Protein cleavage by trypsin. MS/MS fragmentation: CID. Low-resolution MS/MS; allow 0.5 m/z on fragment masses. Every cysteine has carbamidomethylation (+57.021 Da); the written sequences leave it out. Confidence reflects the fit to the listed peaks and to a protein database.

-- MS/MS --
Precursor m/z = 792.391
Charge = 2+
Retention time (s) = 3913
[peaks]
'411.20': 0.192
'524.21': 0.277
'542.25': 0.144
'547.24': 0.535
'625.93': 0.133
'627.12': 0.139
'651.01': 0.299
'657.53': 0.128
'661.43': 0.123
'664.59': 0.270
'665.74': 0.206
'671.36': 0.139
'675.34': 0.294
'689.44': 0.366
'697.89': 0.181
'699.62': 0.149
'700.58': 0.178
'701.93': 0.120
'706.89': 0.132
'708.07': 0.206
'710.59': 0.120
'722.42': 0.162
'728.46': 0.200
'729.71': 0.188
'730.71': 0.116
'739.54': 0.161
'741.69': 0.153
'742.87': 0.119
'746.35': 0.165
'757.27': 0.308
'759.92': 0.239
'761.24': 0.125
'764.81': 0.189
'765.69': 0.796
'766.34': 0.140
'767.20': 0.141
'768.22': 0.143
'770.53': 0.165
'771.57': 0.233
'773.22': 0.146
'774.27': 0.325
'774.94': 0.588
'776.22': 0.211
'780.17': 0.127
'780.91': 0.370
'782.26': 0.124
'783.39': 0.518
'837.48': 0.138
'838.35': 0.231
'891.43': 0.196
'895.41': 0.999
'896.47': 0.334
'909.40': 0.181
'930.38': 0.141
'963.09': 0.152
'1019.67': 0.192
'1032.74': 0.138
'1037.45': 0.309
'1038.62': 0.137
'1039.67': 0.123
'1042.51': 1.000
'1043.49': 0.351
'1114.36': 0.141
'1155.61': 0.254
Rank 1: EGELLFGYQPMATK, 99%
Share of listed intensity explained: 44%
Bonds covered: 6 of 13
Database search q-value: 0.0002
Neutral mass: 1582.767 Da
Peak identities: 547.24 (y5); 675.34 (y6 +Q); 838.35 (y7 +Y); 895.41 (y8 +G); 1042.51 (y9 +F); 1155.61 (y10 +L); 542.25 (b5); 689.44 (b6 +F); 746.35 (b7 +G); 909.40 (b8 +Y); 1037.45 (b9 +Q); 411.20 (b4-H2O); 524.21 (b5-H2O); 671.36 (b6-H2O); 891.43 (b8-H2O); 661.43 (a6); 783.39 (precursor-H2O^2); 896.47 (y8 M+1); 1038.62 (b9 M+1); 1043.49 (y9 M+1)